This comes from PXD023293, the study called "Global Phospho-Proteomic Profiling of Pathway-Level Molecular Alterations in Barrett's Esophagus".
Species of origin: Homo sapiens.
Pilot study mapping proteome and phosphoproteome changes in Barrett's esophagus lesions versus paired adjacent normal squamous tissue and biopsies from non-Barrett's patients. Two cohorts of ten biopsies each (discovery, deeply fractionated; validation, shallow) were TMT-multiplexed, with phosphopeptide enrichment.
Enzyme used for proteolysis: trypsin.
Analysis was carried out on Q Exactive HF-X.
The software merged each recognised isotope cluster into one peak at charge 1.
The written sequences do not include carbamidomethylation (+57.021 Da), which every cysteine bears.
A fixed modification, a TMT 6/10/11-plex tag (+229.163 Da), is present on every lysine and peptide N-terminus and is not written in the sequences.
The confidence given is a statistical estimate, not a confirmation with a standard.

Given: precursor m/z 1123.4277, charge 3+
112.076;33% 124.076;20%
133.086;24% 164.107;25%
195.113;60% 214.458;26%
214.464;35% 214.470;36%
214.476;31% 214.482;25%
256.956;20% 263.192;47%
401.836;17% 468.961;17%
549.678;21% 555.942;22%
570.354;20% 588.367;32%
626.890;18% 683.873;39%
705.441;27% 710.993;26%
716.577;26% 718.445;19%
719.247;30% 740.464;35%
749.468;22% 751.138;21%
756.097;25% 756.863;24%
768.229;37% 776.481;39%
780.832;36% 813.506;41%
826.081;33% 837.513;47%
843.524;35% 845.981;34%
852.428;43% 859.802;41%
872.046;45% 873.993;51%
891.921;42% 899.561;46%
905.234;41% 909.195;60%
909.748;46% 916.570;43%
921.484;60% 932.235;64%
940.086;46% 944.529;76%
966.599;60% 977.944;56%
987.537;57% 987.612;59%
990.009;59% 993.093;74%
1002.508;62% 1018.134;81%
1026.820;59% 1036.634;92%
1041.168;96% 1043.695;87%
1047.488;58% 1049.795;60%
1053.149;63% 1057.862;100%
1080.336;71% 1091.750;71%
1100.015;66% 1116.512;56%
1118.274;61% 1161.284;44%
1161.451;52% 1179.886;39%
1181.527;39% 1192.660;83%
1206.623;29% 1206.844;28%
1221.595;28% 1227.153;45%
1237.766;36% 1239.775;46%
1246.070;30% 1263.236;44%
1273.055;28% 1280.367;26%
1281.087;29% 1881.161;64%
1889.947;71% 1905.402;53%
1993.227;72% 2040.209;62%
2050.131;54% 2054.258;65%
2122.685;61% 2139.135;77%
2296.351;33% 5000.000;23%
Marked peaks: no assignments
Proposed peptide: no reliable match